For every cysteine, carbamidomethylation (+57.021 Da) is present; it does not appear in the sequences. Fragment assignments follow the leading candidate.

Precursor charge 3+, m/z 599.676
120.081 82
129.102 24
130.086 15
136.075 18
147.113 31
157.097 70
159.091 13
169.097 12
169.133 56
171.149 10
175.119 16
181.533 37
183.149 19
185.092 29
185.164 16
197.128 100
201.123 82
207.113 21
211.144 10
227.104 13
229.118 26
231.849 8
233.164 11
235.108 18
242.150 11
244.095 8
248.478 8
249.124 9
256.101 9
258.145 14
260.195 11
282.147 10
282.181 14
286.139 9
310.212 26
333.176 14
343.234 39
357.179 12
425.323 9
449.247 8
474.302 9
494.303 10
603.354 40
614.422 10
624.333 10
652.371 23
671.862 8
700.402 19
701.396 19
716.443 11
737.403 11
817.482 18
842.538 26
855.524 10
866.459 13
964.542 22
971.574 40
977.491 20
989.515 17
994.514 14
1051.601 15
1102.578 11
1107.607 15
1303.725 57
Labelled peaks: {"147.113": "y1 +K", "333.176": "y3 +GE", "624.333": "y5 +YK", "866.459": "y7 +EI", "994.514": "y8 +Q", "1107.607": "y9 +L", "1303.725": "y11 +PV", "652.371": "y11²⁺", "185.092": "b2 +SP", "282.147": "b3 +P", "494.303": "b5 +VI", "129.102": "y1-H2O", "130.086": "y1-NH3", "258.145": "y2-H2O", "977.491": "y8-NH3", "700.402": "y12-NH3²⁺", "157.097": "a2", "310.212": "internal PVI", "136.075": "immonium Y"}
Matches: {"SPPVIPVLQEIYKGEK": "99%"}
Modified residues: none
Calculated monoisotopic mass: 1796.0084 Da
Explained intensity: 31%
Backbone bonds with an ion: 9 of 15
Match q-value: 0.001
From protein: Terminal uridylyltransferase 7 (Tut7, Q5BLK4)
Protein positions: 1181-1196

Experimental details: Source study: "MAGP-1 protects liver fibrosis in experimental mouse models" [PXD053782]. Derived from Mus musculus. Sample details: material: liver extracellular matrix scaffold; genotype: wild type (Mfap2+/+ littermate); treatment: carbon tetrachloride (CCl4) injection; time: 8 weeks of CCl4; extract: decellularized insoluble matrix, in-solution digest. Peptides were produced with trypsin as the protease. Note that the data were acquired on LTQ Orbitrap Elite with HCD fragmentation.